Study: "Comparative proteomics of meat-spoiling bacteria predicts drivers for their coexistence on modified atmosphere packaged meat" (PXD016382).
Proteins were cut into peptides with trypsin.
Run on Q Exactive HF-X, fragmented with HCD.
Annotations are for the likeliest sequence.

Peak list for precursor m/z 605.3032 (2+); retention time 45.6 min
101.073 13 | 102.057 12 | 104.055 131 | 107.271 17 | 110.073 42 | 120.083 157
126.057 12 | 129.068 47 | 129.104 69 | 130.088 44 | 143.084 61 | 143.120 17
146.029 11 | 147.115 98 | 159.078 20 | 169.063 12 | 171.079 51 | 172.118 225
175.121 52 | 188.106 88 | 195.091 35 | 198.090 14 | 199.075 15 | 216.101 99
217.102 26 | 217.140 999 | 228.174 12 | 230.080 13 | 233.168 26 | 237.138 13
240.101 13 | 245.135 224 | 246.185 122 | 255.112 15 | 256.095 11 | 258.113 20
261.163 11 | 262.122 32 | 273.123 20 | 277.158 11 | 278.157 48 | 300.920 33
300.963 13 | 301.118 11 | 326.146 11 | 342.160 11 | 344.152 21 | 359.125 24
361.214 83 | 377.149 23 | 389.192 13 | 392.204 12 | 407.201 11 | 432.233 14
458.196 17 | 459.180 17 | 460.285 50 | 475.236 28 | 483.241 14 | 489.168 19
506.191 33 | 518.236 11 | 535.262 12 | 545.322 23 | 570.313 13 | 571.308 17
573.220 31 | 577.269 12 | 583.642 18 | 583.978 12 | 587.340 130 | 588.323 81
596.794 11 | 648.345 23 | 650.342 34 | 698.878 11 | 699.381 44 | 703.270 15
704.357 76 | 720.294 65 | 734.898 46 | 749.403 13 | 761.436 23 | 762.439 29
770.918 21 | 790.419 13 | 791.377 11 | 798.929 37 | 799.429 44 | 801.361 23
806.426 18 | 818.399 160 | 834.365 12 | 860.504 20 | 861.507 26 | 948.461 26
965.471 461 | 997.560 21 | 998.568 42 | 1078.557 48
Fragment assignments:
217.14: a2
965.47: y8
245.14: b2
818.40: y7
120.08: F immonium
104.06: M immonium
246.19: y2
147.12: y1
361.21: y3
704.36: y6
129.10: y1-H2O
460.29: y4
1078.56: y9
130.09: y1-NH3
262.12: FN internal
233.17: IF-CO internal
359.13: NDE internal
377.15: FND internal
344.15: DEV internal
458.20: NDEV internal
459.18: DEVD internal
483.24: y8++
230.08: ND internal
228.17: y2-H2O
392.20: b3
102.06: E immonium
596.79: p-NH3++
261.16: IF internal
Proposed sequence: MIFNDEVDVK (99%)
Mods: none
Intensity explained: 58%
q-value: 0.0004
Measured neutral mass: 1208.592 Da
Residues whose order the peaks leave open: D5-E6
Apparently also in the isolation window: NTGAAGENVHVILQEMK [z=3] - b2 216.10, b3 273.12, y2 278.16, y3 407.20, y4 535.26, y5 648.35, y6 761.44, y7 860.50, y8 997.56